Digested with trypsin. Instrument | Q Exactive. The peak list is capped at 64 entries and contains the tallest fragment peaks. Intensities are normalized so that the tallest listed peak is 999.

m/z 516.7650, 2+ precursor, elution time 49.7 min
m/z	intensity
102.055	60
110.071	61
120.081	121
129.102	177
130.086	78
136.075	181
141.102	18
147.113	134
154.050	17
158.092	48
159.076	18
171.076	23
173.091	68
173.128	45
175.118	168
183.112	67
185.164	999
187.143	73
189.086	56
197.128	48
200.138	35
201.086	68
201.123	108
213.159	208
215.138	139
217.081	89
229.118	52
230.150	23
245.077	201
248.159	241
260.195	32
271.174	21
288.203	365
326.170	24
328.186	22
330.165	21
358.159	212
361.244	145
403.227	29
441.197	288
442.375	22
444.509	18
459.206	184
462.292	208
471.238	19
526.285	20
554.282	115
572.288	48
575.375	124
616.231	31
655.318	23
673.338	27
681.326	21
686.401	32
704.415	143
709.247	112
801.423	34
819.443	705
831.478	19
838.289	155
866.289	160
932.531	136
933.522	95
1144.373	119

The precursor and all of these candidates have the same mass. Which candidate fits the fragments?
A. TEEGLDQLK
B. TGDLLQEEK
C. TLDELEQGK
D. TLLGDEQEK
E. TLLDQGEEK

C, namely TLDELEQGK. The b and y ion matches total 2 for A, 2 for B, 5 for C, 2 for D and 2 for E.

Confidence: high, 98%
Peak identities: 441.20 b4-H2O, 459.21 b4, 129.10 y1-H2O, 215.14 b2, 147.11 y1, 554.28 b5-H2O, 130.09 y1-NH3, 187.14 a2, 102.06 imm. E, 572.29 b5, 197.13 b2-H2O, 330.17 b3